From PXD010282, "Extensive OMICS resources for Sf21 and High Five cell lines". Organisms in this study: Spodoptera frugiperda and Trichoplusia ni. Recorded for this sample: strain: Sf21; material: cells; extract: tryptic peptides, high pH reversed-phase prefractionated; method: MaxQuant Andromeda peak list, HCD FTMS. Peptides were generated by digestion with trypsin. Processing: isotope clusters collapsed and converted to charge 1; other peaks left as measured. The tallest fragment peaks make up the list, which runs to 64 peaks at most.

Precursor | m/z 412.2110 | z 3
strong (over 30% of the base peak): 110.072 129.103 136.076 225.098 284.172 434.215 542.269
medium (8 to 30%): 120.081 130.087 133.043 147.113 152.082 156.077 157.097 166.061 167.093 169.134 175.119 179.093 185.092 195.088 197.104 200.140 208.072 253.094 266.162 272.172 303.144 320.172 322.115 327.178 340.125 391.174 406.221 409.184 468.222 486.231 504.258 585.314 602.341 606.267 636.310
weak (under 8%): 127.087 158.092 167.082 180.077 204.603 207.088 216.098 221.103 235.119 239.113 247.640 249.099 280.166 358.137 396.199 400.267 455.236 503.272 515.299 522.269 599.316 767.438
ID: SHPSLNISDHK
ID confidence: secure, 99%
Alternative assignments: none in contention
Mods: none | Formula: C52H83N17O18 | Mass error: +0.8 ppm | Matched intensity: 44% | Backbone bonds with an ion: 7 of 10 | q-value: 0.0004 | Order not shown by the fragments: S1-H2, P3-S4, S8-D9
Ions assigned: 110.072 -> imm. H; 129.103 -> y1-H2O; 130.087 -> y1-NH3; 147.113 -> y1; 197.104 -> a2; 207.088 -> b2-H2O; 225.098 -> b2; 266.162 -> y2-H2O; 284.172 -> y2; 322.115 -> internal-SDH-H2O; 340.125 -> internal-SDH; 391.174 -> b4-H2O; 409.184 -> b4; 468.222 -> y4-H2O; 486.231 -> y4; 504.258 -> b5-H2O; 522.269 -> b5; 599.316 -> y5; 636.310 -> b6